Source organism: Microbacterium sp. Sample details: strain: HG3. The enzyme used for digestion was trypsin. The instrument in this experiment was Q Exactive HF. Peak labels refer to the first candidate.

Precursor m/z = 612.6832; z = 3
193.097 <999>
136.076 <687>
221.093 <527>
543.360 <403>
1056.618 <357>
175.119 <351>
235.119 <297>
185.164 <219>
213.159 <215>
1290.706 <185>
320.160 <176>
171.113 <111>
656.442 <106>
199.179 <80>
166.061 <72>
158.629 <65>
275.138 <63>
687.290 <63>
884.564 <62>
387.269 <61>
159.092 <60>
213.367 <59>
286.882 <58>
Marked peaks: 175.12 = y1 +R | 387.27 = y3 +VL | 543.36 = y5 +GV | 656.44 = y6 +I | 884.56 = y8 +EV | 1056.62 = y10 +GD | 1290.71 = y12 +PH | 221.09 = b2 +GY | 320.16 = b3 +V | 193.10 = a2 | 171.11 = internal IG | 185.16 = internal VL-28 | 213.16 = internal VL | 235.12 = internal PH | 136.08 = immonium Y
Leading candidate: GYVLIPHGDEVIGVVLR
Estimated confidence: 0.99
Also possible: nothing close
PTMs: none
Elemental formula: C85H138N22O23
Calculated monoisotopic mass: 1835.0305 Da
Error: -1.5 ppm
Intensity explained: 90%
Measured neutral mass: 1835.028 Da
Residues the ladder does not order: G1-Y2, P6-H7, G8-D9, E10-V11, G13-V14, V15-L16